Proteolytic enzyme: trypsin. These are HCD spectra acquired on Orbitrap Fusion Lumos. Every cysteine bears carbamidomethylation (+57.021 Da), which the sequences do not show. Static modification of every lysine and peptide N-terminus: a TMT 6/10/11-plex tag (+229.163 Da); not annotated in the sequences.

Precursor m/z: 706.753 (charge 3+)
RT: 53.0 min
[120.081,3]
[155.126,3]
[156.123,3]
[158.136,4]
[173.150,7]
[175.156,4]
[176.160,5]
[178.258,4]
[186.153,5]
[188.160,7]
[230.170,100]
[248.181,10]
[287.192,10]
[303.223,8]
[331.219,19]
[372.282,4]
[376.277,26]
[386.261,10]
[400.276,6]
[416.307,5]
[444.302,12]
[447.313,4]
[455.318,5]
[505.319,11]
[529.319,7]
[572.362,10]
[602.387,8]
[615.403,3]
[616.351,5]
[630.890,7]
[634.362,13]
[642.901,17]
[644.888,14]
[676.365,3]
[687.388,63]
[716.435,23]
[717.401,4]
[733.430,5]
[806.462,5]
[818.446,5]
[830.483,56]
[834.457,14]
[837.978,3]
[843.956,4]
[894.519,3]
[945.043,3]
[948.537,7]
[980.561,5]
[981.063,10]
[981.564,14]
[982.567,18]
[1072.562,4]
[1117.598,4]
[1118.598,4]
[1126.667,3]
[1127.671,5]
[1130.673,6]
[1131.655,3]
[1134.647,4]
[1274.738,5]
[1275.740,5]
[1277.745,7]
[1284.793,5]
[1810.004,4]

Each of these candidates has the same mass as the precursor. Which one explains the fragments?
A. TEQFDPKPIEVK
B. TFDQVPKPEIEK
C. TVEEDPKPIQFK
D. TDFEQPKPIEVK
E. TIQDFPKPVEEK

Choice E (TIQDFPKPVEEK).

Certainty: firm, 99%
Assignments:
m/z 120.081: imm. F
m/z 230.170: cleaved tag
m/z 303.223: a1
m/z 331.219: b1
m/z 376.277: y1
m/z 416.307: a2
m/z 444.302: b2
m/z 455.318: int PK
m/z 505.319: y2
m/z 572.362: b3
m/z 602.387: int FPK
m/z 616.351: y3-H2O
m/z 634.362: y3
m/z 642.901: y7++
m/z 644.888: b7++
m/z 687.388: b4
m/z 716.435: y8++
m/z 733.430: y4
m/z 806.462: a5
m/z 830.483: y5
m/z 834.457: b5
m/z 837.978: y10++
m/z 894.519: y11++
m/z 1284.793: y7